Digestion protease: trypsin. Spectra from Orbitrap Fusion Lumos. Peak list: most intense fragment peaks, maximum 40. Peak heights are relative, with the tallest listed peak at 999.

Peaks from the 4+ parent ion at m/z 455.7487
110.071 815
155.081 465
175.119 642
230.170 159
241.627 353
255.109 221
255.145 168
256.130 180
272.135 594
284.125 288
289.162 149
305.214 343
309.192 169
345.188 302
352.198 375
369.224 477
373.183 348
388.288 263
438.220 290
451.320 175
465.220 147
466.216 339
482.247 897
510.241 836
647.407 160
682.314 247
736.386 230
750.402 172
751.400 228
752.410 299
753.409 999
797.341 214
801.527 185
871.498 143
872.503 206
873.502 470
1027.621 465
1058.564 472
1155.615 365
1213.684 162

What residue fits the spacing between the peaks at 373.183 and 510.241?
Taking the difference yields 137.058, in agreement with histidine (H), residue mass 137.059.

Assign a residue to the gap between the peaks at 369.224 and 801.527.
The two peaks differ by 432.303; this matches lysine (K) with a TMTpro tag, residue mass 432.302.

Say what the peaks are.
mz,ion
175.119,y1
369.224,y3
801.527,y4
1027.621,y6
1213.684,y8
272.135,b2
373.183,b3
510.241,b4
255.145,y2-NH3
352.198,y3-NH3
255.109,b2-NH3
345.188,a3
482.247,a4
284.125,int PGE
110.071,Imm-H
305.214,whole tag

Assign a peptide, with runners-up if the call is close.
RDTHPGEPEK(+304.21)PPR
Confidence: confident, 99%

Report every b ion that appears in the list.
b2, b3 and b4.